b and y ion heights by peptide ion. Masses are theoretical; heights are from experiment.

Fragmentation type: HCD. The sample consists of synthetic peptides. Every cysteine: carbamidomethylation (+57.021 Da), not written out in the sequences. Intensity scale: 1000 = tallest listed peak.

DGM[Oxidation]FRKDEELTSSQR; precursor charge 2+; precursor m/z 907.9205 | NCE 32
850.407 = 1000 y14 2+
949.458 = 541 y8
175.119 = 378 y1
691.373 = 243 y6
748.379 = 216 y12 2+
820.416 = 189 y7
866.383 = 189 b7
1064.485 = 135 y9
1192.580 = 135 y10
578.289 = 108 y5
303.178 = 81 y2
477.242 = 81 y4
751.356 = 81 b6
390.210 = 54 y3
596.794 = 54 y10 2+
674.844 = 54 y11 2+
320.091 = 27 b3

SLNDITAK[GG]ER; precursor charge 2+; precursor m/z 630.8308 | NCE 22
718.384 = 1000 y5
530.773 = 510 y8 2+
617.337 = 320 y4
1060.538 = 280 y8
946.495 = 270 y7
430.193 = 260 b4
831.468 = 210 y6
201.123 = 170 b2
543.277 = 160 b5
546.299 = 140 y3
304.162 = 70 y2
315.166 = 70 b3
957.500 = 70 b8
175.119 = 60 y1
644.325 = 60 b6
587.315 = 50 y9 2+
715.362 = 30 b7

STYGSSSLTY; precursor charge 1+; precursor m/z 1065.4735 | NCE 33
283.129 = 1000 y2
409.172 = 974 b4
496.204 = 649 b5
189.087 = 273 b2
352.150 = 221 b3
583.236 = 182 b6
182.081 = 169 y1
670.268 = 169 b7
884.400 = 156 b9
877.394 = 104 y8
783.352 = 91 b8
570.277 = 52 y5
714.330 = 52 y7

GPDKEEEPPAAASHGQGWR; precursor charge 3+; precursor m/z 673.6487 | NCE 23
617.807 = 1000 y12 2+
811.371 = 562 y15 2+
746.850 = 375 y14 2+
785.331 = 375 b7
603.300 = 312 y5
708.823 = 312 b14 2+
398.203 = 250 b4
527.246 = 250 b5
656.289 = 188 b6
682.329 = 188 y13 2+
740.359 = 188 y6
370.683 = 125 y6 2+
485.236 = 125 y9 2+
561.259 = 125 b11 2+
596.778 = 125 b12 2+
640.294 = 125 b13 2+
827.391 = 125 y7

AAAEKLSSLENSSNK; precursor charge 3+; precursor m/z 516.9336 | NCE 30
678.305 = 1000 y6
549.263 = 580 y5
471.256 = 530 b5
758.404 = 520 b8
584.340 = 430 b6
878.421 = 280 y8
791.389 = 260 y7
435.220 = 240 y4
348.188 = 160 y3
671.372 = 160 b7
871.488 = 150 b9
965.453 = 130 y9
261.156 = 120 y2
147.113 = 100 y1
396.198 = 80 y7 2+
336.190 = 50 b7 2+
1000.531 = 50 b10
292.674 = 40 b6 2+
343.161 = 40 b4
143.081 = 20 b2
214.119 = 10 b3
275.135 = 10 y5 2+
339.656 = 10 y6 2+
439.714 = 10 y8 2+

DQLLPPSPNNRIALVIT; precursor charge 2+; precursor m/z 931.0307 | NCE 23
696.404 = 1000 y13 2+
814.960 = 490 b15 2+
357.177 = 330 b3
871.502 = 240 b16 2+
470.261 = 210 b4
1391.801 = 190 y13
765.425 = 110 b14 2+
244.093 = 60 b2
752.946 = 40 y14 2+
233.150 = 20 y2
708.883 = 20 b13 2+
1110.663 = 20 y10
567.314 = 10 b5
751.398 = 10 b7
1294.748 = 10 y12

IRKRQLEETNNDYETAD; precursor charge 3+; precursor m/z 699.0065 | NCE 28
895.445 = 1000 b14 2+
749.392 = 900 b12 2+
830.924 = 510 b13 2+
945.969 = 290 b15 2+
205.082 = 280 y2
306.130 = 140 y3
134.045 = 120 y1
691.879 = 90 b11 2+
981.487 = 70 b16 2+
634.857 = 50 b10 2+
435.172 = 20 y4
527.312 = 20 b8 2+
462.791 = 10 b7 2+

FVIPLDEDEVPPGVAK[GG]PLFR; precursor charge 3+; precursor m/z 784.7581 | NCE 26
598.351 = 1000 y10 2+
247.144 = 500 b2
997.023 = 410 y17 2+
1195.695 = 400 y10
1098.642 = 120 y9
360.228 = 110 b3
532.324 = 110 y4
845.499 = 80 y6
1053.565 = 70 y18 2+
1157.573 = 60 b10
549.825 = 50 y9 2+
1058.504 = 50 b9
423.253 = 30 y6 2+
774.462 = 30 y5
1001.589 = 30 y8
175.119 = 20 y1
891.955 = 20 y15 2+
387.735 = 10 y5 2+
472.787 = 10 y7 2+
948.497 = 10 y16 2+
1294.763 = 10 y11

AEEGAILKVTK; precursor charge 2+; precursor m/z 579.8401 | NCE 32
201.087 = 1000 b2
829.551 = 410 y8
958.593 = 400 y9
479.800 = 390 y9 2+
588.408 = 340 y5
701.492 = 260 y6
248.160 = 220 y2
475.324 = 220 y4
147.113 = 150 y1
347.229 = 150 y3
544.322 = 140 y10 2+
458.188 = 120 b5
415.279 = 110 y8 2+
772.529 = 110 y7
330.130 = 100 b3
387.151 = 60 b4
571.272 = 50 b6
911.520 = 50 b9
684.356 = 30 b7
1012.567 = 30 b10
351.250 = 20 y6 2+
386.768 = 20 y7 2+
1087.636 = 10 y10

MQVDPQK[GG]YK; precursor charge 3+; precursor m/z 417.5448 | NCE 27
389.216 = 1000 y5 2+
260.106 = 930 b2
552.314 = 830 y3
474.202 = 760 b4
310.176 = 480 y2
147.113 = 250 y1
777.425 = 210 y5
359.175 = 190 b3
680.373 = 160 y4
446.730 = 80 y6 2+
892.452 = 80 y6
571.254 = 40 b5
699.313 = 30 b6

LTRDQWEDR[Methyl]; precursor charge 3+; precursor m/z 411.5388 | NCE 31
560.263 = 1000 y8 2+
433.204 = 300 y3
189.135 = 290 y1
304.162 = 250 y2
509.739 = 150 y7 2+
614.326 = 140 b5
619.283 = 110 y4
486.267 = 90 b4
862.369 = 60 y6
747.342 = 40 y5
215.139 = 20 b2
800.405 = 20 b6
371.240 = 10 b3

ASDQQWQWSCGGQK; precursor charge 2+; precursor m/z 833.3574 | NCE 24
822.356 = 1000 y7
1136.494 = 880 y9
636.277 = 840 y6
950.415 = 760 y8
530.221 = 480 b5
716.300 = 360 b6
549.245 = 280 y5
844.358 = 280 b7
1264.553 = 280 y10
389.214 = 240 y4
402.162 = 240 b4
1030.438 = 240 b8
332.193 = 120 y3
754.323 = 120 y12 2+
147.113 = 80 y1
696.809 = 80 y11 2+
797.839 = 40 y13 2+
1117.470 = 40 b9